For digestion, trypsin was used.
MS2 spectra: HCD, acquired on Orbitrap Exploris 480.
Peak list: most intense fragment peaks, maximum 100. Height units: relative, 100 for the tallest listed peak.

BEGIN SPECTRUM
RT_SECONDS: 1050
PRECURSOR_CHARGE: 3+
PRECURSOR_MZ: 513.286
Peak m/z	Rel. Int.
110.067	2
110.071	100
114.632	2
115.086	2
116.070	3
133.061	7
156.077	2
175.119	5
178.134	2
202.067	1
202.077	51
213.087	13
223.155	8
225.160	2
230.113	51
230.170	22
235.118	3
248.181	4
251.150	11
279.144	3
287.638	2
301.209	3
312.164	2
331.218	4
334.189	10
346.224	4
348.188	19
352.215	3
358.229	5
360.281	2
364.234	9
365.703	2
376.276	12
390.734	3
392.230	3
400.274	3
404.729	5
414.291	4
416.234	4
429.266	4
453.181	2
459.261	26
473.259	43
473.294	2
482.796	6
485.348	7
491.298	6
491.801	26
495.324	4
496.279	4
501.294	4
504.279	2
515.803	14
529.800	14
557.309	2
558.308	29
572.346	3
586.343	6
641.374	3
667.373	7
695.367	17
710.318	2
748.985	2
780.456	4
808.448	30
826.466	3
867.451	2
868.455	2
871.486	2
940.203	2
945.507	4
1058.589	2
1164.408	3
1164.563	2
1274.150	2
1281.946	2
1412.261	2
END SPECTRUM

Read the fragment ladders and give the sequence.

A neutral mass of 1536.836 Da follows from the precursor at m/z 513.286 with charge 3+.

b series | from N-terminus | start H+ (1.007):
b1 358.229: +357.222 = Q with the terminal +229.16
b2 429.266: +71.037 = A
b3 558.308: +129.042 = E
b4 695.367: +137.059 = H
b5 808.448: +113.081 = L/I
b6 945.507: +137.059 = H
b7 1058.589: +113.082 = L/I
From the end of the b ladder to the whole peptide (MH+, less water): 461.24 = a gap of unknown composition

Putting the steps together: (tmt)-QAEHLHL<461.24>. This is not a full sequence. Leu and Ile weigh the same, so both are written L.

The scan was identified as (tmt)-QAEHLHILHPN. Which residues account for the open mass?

LHPN weighs 461.239, for the gap of 461.24.
Its calculated mass is 1536.836 Da, and the precursor gives 1536.836.

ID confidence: high, 99%
Peak identities:
imm. H 110.071
y1+ 133.061
y2-NH3+ 213.087
int HL-CO 223.155
y2+ 230.113
intact tag 230.170
int HP 235.118
int HL 251.150
b4++ 348.188
b1+ 358.229
int LHI 364.234
y6++ 365.703
b5++ 404.729
b2+ 429.266
b6++ 473.259
int HLHI 501.294
b7++ 529.800
b3+ 558.308
b8++ 586.343
a4+ 667.373
b4+ 695.367
a5+ 780.456
b5+ 808.448
b6+ 945.507
b7+ 1058.589